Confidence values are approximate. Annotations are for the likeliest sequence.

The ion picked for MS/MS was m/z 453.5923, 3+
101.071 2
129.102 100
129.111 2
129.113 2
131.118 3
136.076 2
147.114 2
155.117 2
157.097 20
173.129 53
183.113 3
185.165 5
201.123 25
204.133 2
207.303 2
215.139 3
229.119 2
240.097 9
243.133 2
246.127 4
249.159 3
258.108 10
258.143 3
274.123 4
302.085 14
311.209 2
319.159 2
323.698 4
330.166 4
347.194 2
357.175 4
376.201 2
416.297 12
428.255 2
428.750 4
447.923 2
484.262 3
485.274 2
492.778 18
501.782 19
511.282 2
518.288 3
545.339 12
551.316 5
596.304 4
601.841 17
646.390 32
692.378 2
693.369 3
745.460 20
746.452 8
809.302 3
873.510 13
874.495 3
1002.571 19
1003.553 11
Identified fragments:
101.071  Q immonium
129.102  a2
129.113  R immonium
147.114  y1
157.097  b2
173.129  int. VT-CO
183.113  int. VT-H2O
201.123  int. VT
215.139  int. EL-CO
229.119  int. VE
240.097  int. EQ-H2O
243.133  int. EL
258.108  int. EQ
258.143  b3
323.698  y5++
330.166  int. TVE
357.175  int. VEQ
416.297  y3
428.255  y7-H2O++
428.750  y7-NH3++
447.923  prec-NH3+++
492.778  y8-H2O++
501.782  y8++
545.339  y4
551.316  y9++
596.304  b6-H2O
601.841  y10++
646.390  y5
745.460  y6
873.510  y7
Candidate: GVTVEQVTELRK
Assignment confidence: 0.99
Calculated monoisotopic mass: 1357.7565 Da
Mass error: -1.1 ppm
Explained intensity: 79%
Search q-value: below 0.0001
Organism: Liquorilactobacillus hordei
Precursor neutral mass: 1357.755 Da

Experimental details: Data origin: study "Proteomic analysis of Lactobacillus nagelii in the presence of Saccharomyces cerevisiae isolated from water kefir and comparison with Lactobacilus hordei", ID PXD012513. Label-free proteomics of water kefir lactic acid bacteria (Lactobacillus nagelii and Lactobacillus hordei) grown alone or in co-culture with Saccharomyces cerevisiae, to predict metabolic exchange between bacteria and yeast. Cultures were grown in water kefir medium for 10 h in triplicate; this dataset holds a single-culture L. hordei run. Sample conditions: organism: Liquorilactobacillus hordei; strain: TMW 1.1822; material: whole culture cells; treatment: none (single culture); time: 10 hour; medium: water kefir medium. Proteolytic enzyme: trypsin. Note that the data were acquired on Q Exactive HF with HCD fragmentation.